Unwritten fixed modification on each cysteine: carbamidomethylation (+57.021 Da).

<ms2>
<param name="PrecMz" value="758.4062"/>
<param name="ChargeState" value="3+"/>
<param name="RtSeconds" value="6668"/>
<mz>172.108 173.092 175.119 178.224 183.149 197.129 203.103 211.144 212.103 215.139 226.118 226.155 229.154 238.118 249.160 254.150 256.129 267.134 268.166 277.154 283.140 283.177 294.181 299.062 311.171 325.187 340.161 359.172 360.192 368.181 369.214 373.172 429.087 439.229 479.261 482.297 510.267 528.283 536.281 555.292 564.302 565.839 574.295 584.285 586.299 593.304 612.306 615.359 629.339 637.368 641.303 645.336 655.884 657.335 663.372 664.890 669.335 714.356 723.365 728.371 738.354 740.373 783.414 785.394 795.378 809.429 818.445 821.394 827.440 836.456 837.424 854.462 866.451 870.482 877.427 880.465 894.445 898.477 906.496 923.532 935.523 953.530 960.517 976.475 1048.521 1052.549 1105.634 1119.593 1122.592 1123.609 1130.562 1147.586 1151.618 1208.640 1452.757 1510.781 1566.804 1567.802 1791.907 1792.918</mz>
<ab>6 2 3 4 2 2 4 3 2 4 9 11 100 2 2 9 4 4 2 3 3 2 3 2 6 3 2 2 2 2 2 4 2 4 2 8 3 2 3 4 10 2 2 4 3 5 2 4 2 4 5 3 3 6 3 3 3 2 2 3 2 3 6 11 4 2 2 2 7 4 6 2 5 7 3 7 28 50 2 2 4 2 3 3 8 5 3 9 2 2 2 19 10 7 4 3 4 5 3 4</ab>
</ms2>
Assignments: 229.154: y(2); 482.297: y(5); 1122.592: y(12); 226.118: b(3); 325.187: b(4); 439.229: b(6); 510.267: b(7); 657.335: b(8); 728.371: b(9); 785.394: b(10); 898.477: b(11); 1052.549: b(13); 1151.618: b(14); 1208.640: b(15); 1452.757: b(17); 1566.804: b(19); 1791.907: b(21); 211.144: y(2)-H2O; 880.465: b(11)-H2O; 629.339: a(8); 870.482: a(11); 197.129: int(VP); 212.103: int(GGP); 254.150: int(PGV); 268.166: int(GIP); 283.140: int(GPQ); 311.171: int(PGVG); 340.161: int(GGPQ); 359.172: int(GPFG); 479.261: int(PQPGV); 555.292: int(PGVGPF); 584.285: int(PFGGPQ); 1567.802: b(19) isotope; 1792.918: b(21) isotope
Candidate peptides:
1. APGVGGAFAGIPGVGPFGGPQPGVPL, probability 0.99
Elemental formula: C107H161N27O28; Calculated monoisotopic mass: 2272.2004 Da; Mass error: -1.6 ppm; Explained intensity: 53%; Cleavages seen: 15 of 25; Source protein: Elastin (ELN, P15502); Position in protein: 179-204; Neutral mass: 2272.197 Da

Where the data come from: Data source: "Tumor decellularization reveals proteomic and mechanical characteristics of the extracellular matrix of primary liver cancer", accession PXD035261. Sampled organism(s): Homo sapiens. The sample was digested using trypsin. Spectra from Orbitrap Fusion Lumos, fragmentation method HCD.